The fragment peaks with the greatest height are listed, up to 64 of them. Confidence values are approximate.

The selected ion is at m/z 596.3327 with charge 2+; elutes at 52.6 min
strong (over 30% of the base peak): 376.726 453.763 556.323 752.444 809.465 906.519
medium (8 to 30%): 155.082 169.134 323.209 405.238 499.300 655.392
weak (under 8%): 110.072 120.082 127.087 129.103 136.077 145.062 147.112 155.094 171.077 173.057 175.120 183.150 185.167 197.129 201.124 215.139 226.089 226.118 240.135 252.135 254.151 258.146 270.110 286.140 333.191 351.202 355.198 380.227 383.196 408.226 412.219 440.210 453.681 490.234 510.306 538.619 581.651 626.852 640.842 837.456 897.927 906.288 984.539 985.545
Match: N[Deamidated]GLPGPVGPAGVR
Est. probability: 0.98
Mods: deamidation on N1; Chemical formula: C52H86N16O16; Mass error: +8.4 ppm; Intensity explained: 85%; Bond coverage: 8 of 12; Precursor neutral mass: 1190.651 Da; Order taken from the database: N1-G2, P9-V12
Ions assigned:
y1 +R	175.120
y5	499.300
y6 +G	556.323
y7 +V	655.392
y8 +P	752.444
y8²⁺	376.726
y9 +G	809.465
y9²⁺	405.238
y10 +P	906.519
y10²⁺	453.763
y11²⁺ +L	510.306
b2 +N[Deamidated]G	173.057
b3 +L	286.140
b4 +P	383.196
a2	145.062
a3	258.146
a4	355.198
internal PG-CO	127.087
internal PG	155.082
internal PV-CO	169.134
internal PV	197.129
internal GPA	226.118
internal PGP	252.135
internal GPV	254.151
internal PGPV	351.202
internal PGPVG	408.226

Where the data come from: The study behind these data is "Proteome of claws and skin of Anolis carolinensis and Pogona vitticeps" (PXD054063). The study's record names Anolis carolinensis and Pogona vitticeps. Proteolysis was carried out with trypsin. Fragmentation: HCD; instrument: Orbitrap Exploris 480.